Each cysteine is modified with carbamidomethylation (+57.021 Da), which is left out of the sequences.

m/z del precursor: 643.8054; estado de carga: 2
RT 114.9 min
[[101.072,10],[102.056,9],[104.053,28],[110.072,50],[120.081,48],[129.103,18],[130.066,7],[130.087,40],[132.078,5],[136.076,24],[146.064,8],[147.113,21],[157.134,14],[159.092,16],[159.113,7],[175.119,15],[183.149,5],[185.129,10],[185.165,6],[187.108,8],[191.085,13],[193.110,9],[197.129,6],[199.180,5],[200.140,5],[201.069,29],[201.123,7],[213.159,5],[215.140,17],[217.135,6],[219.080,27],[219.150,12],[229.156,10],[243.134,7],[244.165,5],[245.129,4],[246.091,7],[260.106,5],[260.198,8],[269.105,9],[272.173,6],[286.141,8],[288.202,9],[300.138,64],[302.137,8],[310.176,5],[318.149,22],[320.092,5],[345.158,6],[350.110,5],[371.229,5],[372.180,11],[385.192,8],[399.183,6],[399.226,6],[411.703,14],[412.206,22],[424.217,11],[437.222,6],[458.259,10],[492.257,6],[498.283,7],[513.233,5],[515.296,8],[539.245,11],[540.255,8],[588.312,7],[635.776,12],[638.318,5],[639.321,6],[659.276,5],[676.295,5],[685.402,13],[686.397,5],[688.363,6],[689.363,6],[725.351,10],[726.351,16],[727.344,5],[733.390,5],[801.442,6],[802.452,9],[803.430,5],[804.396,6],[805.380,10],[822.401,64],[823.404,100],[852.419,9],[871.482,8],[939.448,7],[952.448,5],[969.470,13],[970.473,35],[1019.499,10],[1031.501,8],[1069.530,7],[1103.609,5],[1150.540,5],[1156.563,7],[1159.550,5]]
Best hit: MSVFPSVDNYK (very strong)
PTMs: none
Mass error: -3.9 ppm
Share of listed intensity explained: 40%
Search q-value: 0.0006
From protein: Alpha-mannosidase (MAN2A1, A0A8V0Y7C8)
Species: Gallus gallus
Measured neutral mass: 1285.596 Da
Stretches of unproven order: M1-S2
Peaks accounted for: 104.053 = imm. M | 120.081 = imm. F | 129.103 = y1-H2O+ | 130.087 = y1-NH3+ | 136.076 = imm. Y | 147.113 = y1+ | 191.085 = a2+ | 201.069 = b2-H2O+ | 219.080 = b2+ | 300.138 = b3-H2O+ | 302.137 = int SVD | 310.176 = y2+ | 318.149 = b3+ | 411.703 = y7++ | 424.217 = y3+ | 513.233 = int PSVDN | 539.245 = y4+ | 638.318 = y5+ | 676.295 = int PSVDNY | 725.351 = y6+ | 804.396 = y7-H2O+ | 805.380 = y7-NH3+ | 822.401 = y7+ | 952.448 = y8-NH3+ | 969.470 = y8+

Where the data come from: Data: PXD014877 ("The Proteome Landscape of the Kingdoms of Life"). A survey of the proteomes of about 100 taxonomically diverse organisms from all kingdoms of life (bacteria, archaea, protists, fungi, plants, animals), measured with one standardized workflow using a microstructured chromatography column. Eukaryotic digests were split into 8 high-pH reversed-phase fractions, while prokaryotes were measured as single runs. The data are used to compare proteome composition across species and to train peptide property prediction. Experimental condition: organism: Gallus gallus; fraction: high-pH fraction 7. Digestion: trypsin. The peptide ions were fragmented by HCD; the mass spectrometer was Q Exactive.